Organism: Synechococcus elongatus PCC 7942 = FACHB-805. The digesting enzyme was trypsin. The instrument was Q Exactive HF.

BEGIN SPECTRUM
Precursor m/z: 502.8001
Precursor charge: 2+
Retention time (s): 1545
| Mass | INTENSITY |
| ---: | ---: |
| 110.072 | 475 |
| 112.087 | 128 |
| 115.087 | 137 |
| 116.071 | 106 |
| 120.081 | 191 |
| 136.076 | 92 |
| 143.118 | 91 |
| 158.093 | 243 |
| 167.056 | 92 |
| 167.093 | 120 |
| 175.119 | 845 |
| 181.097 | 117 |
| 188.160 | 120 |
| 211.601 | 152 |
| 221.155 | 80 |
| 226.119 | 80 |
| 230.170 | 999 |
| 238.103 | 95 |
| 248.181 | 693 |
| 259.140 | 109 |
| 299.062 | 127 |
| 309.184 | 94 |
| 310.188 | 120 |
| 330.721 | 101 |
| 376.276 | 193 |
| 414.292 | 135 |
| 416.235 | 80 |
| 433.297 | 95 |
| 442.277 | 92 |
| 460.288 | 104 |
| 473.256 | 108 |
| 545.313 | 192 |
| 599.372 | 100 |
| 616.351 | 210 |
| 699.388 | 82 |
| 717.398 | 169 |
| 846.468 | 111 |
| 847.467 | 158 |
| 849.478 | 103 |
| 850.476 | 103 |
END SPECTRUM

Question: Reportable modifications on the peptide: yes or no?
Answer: Yes, a TMT 6/10/11-plex tag on the N-terminus.

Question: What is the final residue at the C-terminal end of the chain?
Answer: Arginine, symbol R.

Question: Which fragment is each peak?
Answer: 175.119 = y1 +R, 460.288 = y4 +ATL, 545.313 = b3 +(+229.16)-SVE, 616.351 = b4 +A, 717.398 = b5 +T, 158.093 = y1-NH3, 442.277 = y4-H2O, 699.388 = b5-H2O, 112.087 = imm. R-NH3, 230.170 = tag ion

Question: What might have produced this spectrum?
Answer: (+229.16)-SVEATLR (99%)

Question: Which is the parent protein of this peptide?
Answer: Ribosome-recycling factor (frr, Q31QY0), residues 13 to 19.

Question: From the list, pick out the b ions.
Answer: b3, b4 and b5.